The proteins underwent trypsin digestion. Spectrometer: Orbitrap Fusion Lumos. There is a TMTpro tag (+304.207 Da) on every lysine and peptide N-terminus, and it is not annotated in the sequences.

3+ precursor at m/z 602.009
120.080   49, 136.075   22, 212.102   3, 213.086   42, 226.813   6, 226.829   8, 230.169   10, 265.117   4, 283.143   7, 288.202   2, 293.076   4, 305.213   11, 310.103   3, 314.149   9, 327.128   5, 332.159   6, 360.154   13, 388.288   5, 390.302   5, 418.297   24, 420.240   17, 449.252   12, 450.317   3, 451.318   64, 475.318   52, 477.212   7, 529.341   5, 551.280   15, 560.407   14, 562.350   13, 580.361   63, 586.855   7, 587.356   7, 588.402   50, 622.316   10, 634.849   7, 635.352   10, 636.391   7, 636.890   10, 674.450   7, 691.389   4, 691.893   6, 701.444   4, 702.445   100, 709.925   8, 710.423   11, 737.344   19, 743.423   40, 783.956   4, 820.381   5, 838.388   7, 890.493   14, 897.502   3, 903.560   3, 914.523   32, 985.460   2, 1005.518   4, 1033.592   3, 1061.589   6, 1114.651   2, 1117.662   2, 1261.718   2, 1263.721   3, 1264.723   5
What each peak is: y1 at 451.318, y2 at 580.361, y3 at 743.423, y4 at 890.493, y5 at 1005.518, b1 at 418.297, b2 at 475.318, b3 at 588.402, b4 at 702.445, b6 at 914.523, b7 at 1061.589, y2-H2O at 562.350, b6-NH3 at 897.502, a1 at 390.302, a3 at 560.407, a4 at 674.450, a7 at 1033.592, int(NP) at 212.102, int(PD) at 213.086, int(NPD) at 327.128, int(PDF) at 360.154, Imm-F at 120.080, Imm-Y at 136.075, whole tag at 305.213
Matches:
1. LGINPDFYEK, probability 99%
Molecular formula: C72[13C]14H132N14[15N]4O23; Monoisotopic mass: 1803.0064 Da; Matched intensity: 71%; Cleavages seen: 9 of 9; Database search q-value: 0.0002; Neutral mass: 1803.005 Da; Residues whose order the peaks leave open: none
Probable second peptide in the scan: DMADTFFVDKTHVLR (4+, m/z 601.58): y2 at 288.202, b2 at 551.280, b3 at 622.316, b4 at 737.344, b5 at 838.388, b6 at 985.460